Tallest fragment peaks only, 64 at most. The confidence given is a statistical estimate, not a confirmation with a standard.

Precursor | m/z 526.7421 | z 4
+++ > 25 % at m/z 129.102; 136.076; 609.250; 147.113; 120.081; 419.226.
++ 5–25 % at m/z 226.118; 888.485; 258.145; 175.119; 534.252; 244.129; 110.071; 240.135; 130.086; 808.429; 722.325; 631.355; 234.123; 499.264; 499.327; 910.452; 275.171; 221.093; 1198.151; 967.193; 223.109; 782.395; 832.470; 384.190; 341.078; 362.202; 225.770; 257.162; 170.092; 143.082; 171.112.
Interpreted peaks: 147.113 [y(1) +K] | 275.171 [y(2) +Q] | 362.202 [y(3) +S] | 419.226 [y(4) +G] | 534.252 [y(5) +D] | 244.129 [b(2) +DK] | 609.250 [b(5) +SYD] | 722.325 [b(6) +L] | 129.102 [y(1)-H2O] | 130.086 [y(1)-NH3] | 257.162 [y(2)-H2O] | 258.145 [y(2)-NH3] | 226.118 [b(2)-H2O] | 120.081 [immonium F] | 136.076 [immonium Y]
Candidate sequences:
#1 DKSYDLNFKEESNDGSQK (90%)
Mods: none
Elemental formula: C88H134N24O36
Matched intensity: 70%
Bonds covered: 8 of 17
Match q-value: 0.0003
Protein: Enolase (PGH1, P26300)
Observed mass: 2102.939 Da

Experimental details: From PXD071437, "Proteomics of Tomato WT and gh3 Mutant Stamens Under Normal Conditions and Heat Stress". The sample was prepared from Solanum lycopersicum. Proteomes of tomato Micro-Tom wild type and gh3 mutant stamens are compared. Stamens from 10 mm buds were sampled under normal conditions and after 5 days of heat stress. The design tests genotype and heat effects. The sample: strain: Micro-Tom; material: stamens from 10 mm floral buds. Cleavage enzyme: trypsin. The spectra were recorded on Q Exactive.